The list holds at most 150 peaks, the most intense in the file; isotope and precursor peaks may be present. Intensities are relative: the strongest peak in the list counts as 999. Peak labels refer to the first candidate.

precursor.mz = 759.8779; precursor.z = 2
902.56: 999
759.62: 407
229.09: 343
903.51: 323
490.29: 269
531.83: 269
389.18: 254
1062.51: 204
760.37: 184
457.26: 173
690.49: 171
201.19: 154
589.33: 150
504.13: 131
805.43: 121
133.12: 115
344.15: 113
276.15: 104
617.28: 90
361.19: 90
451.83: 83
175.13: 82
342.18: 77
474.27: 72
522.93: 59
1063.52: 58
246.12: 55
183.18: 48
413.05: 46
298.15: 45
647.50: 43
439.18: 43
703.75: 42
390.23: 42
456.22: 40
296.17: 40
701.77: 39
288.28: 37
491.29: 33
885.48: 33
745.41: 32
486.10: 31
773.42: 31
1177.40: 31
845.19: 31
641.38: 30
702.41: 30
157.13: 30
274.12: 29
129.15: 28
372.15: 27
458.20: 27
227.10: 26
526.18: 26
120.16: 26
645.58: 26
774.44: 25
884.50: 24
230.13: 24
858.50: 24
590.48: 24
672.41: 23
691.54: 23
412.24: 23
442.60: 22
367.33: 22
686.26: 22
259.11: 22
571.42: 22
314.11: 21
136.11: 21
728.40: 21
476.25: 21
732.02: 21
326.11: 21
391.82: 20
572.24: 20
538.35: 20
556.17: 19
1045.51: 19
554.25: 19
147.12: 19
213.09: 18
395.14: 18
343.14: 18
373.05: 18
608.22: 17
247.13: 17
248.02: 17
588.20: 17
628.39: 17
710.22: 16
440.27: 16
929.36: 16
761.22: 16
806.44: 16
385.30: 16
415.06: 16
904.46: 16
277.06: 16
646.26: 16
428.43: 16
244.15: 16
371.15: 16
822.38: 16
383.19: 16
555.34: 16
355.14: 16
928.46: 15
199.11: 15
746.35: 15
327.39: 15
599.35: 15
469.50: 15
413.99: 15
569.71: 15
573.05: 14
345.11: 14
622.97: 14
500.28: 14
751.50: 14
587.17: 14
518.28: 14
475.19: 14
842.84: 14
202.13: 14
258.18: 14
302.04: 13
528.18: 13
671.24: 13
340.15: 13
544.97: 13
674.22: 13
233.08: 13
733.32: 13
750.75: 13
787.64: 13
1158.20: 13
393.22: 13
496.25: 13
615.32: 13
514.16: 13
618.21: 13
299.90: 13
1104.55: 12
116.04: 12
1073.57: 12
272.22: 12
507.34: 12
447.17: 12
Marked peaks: {"175.13": "y1", "288.28": "y2", "389.18": "y3", "490.29": "y4", "589.33": "y5", "690.49": "y6", "805.43": "y7", "902.56": "y8", "451.83": "y8^2", "1062.51": "y9", "531.83": "y9^2", "229.09": "b2", "342.18": "b3", "457.26": "b4", "617.28": "b5", "157.13": "y1-H2O", "372.15": "y3-NH3", "571.42": "y5-H2O", "672.41": "y6-H2O", "884.50": "y8-H2O", "885.48": "y8-NH3", "439.18": "b4-H2O", "201.19": "a2", "314.11": "a3", "390.23": "y3 13C", "440.27": "b4-H2O 13C", "458.20": "b4 13C", "491.29": "y4 13C", "590.48": "y5 13C", "618.21": "b5 13C", "691.54": "y6 13C", "806.44": "y7 13C", "903.51": "y8 13C", "1063.52": "y9 13C"}
Likeliest peptide: LDLDC(cam)PDTVTTLR
Assignment confidence: near certain, 99%
Modifications: carbamidomethylation on C5 | Formula: C63H107N17O24S | Monoisotopic mass: 1517.7396 Da | Mass error: +1.1 ppm | Explained intensity: 56% | Bonds covered: 11 of 12 | Protein match: DNA-directed RNA polymerase subunit beta (rpoB, A0ABU5LLR7) | Position in protein: 428-440 | Observed mass: 1517.741 Da

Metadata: Species listed for the study: Rhizobium sp. Leaf68 and Sphingomonas sp. Leaf257. The protease used was trypsin. The measurements used Orbitrap Fusion as the mass spectrometer and HCD for fragmentation. Fragment masses are of low resolution, good to about 0.5 m/z.